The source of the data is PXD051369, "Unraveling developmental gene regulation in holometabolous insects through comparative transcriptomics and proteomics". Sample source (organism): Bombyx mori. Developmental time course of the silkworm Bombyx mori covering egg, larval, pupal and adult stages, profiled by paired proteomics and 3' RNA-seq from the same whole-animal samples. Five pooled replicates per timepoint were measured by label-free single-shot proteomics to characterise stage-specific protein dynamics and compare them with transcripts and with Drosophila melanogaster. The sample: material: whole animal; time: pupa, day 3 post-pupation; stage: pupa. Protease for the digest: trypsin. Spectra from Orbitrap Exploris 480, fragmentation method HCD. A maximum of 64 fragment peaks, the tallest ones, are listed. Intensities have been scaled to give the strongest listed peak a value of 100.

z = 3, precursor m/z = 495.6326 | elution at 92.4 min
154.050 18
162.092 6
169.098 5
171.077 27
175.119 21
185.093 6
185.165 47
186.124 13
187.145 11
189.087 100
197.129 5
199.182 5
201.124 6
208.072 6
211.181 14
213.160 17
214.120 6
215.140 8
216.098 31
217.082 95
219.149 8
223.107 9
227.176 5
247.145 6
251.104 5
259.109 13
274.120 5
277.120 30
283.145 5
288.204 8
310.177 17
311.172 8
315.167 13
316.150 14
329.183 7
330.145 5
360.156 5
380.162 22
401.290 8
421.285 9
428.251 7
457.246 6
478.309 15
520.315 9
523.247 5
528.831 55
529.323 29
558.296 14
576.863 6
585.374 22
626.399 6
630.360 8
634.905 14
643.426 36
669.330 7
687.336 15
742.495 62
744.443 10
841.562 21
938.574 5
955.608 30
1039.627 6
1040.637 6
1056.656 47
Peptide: SEVITNVVNKLIR (0.99)
Chemical formula: C65H117N19O20 | Calculated monoisotopic mass: 1483.8722 Da | Precursor mass error: +2.5 ppm | Matched intensity: 71% | Bond coverage: 10 of 12 | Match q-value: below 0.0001 | Measured neutral mass: 1483.876 Da | Order not shown by the fragments: S1-E2, N9-K10
Marked peaks:
189.087: a2
217.082: b2
742.495: y6
528.831: y9^2
1056.656: y9
185.165: internal VI-CO
643.426: y5
216.098: internal TN
955.608: y8
585.374: y10^2
175.119: y1
841.562: y7
213.160: internal VI
478.309: y8^2
634.905: y11^2
316.150: b3
186.124: internal NV-CO
315.167: internal TNV
187.145: internal IT-CO
520.315: y9-NH3^2
421.285: y7^2
401.290: y3
288.204: y2
215.140: internal IT
311.172: internal ITN-H2O
428.251: internal VITN
329.183: internal ITN
576.863: y10-NH3^2
1040.637: y9-NH3 M+1
214.120: internal NV
1039.627: y9-NH3
626.399: y5-NH3
938.574: y8-NH3
197.129: internal IT-H2O
199.182: internal LI-CO
227.176: internal LI